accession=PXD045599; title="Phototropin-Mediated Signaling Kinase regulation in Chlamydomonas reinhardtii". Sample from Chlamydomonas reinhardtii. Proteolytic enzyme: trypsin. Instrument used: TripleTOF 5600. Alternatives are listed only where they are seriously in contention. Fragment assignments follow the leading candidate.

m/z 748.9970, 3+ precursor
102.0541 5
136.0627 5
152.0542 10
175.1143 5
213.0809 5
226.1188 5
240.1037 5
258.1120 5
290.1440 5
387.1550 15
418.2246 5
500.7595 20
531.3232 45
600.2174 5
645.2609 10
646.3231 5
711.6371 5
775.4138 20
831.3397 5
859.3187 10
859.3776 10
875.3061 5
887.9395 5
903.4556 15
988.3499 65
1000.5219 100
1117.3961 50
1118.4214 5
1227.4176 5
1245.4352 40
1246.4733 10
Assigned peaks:
290.1440: y(2)+ +DR
531.3232: y(4)+ +LK
903.4556: y(7)+ +QED
1000.5219: y(8)+ +P
500.7595: y(8)++
859.3187: b(7)+
988.3499: b(8)+ +E
1117.3961: b(9)+ +E
1245.4352: b(10)+ +Q
1227.4176: b(10)-H2O+
226.1188: int. QP
387.1550: int. EEQ
102.0541: imm(E)
Call: (+42.01)-ADDDRDEEEQPQEDLKDR, 0.90
PTMs: acetylation on the N-terminus; Molecular formula: C88H137N27O42; Calculated monoisotopic mass: 2243.9414 Da; Intensity explained: 75%; Cleavages seen: 7 of 17; From protein: Nascent polypeptide-associated complex subunit alpha-like UBA domain-containing protein (CHLRE_01g041000v5, A0A2K3E7E8); Order taken from the database: A1-E7, Q12-D14, L15-K16, D17-R18